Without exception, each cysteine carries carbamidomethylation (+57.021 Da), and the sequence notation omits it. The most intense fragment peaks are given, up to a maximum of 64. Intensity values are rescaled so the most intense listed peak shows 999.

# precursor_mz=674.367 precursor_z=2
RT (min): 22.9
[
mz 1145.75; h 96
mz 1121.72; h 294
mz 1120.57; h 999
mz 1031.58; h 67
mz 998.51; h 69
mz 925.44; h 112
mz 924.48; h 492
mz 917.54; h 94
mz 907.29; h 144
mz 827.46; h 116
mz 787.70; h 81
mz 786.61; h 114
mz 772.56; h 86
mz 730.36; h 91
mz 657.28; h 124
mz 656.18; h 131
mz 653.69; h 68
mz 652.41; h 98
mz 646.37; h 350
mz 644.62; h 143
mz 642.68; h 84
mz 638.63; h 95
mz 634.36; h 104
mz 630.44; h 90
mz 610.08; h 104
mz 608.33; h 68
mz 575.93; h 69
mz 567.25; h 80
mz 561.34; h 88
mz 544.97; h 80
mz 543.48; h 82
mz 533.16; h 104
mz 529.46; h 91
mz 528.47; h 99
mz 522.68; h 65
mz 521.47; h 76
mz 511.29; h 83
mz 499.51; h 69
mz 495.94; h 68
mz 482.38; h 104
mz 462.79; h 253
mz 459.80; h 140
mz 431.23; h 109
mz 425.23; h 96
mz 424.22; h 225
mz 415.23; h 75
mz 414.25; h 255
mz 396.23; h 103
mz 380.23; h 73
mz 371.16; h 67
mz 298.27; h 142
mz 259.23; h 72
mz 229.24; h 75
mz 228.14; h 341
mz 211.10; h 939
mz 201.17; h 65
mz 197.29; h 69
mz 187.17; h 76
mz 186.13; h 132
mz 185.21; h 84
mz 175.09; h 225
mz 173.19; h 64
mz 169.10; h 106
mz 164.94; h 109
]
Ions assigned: 175.09 [y1 +R], 431.23 [y4 +NAA], 730.36 [y7 +PAM], 827.46 [y8 +P], 924.48 [y9 +P], 462.79 [y9++], 1120.57 [y11 +PV], 228.14 [b2 +AR], 424.22 [b4 +PV], 521.47 [b5 +P], 917.54 [b9], 1031.58 [b10 +N], 211.10 [b2-NH3], 396.23 [a4], 414.25 [y4-NH3 or y8++], 925.44 [y9 iso1], 1121.72 [y11 iso1]
Best hit: ARPVPPPAMNAAR (prob. 0.99)
Modified residues: none; Calculated monoisotopic mass: 1346.7241 Da; Intensity explained: 51%; Cleavages seen: 7 of 12; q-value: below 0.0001; Organism: Homo sapiens; Stretches of unproven order: A1-R2, P3-V4, P7-M9

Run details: The sample material stems from Homo sapiens. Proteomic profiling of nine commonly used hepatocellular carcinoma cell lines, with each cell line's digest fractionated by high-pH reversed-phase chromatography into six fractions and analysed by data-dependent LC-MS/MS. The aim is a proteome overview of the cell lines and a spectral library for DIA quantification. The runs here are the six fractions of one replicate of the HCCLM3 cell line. Recorded for this sample: run type: fraction series; strain: HCCLM3; material: cultured cells; health: hepatocellular carcinoma; medium: DMEM with 10% fetal bovine serum; extract: whole-cell lysate tryptic peptides, high-pH reversed-phase fractionated; fraction: 5. The digest was prepared with trypsin. The mass spectrometer used was Q Exactive HF, with HCD as the fragmentation method. Fragment tolerance: 0.5 m/z.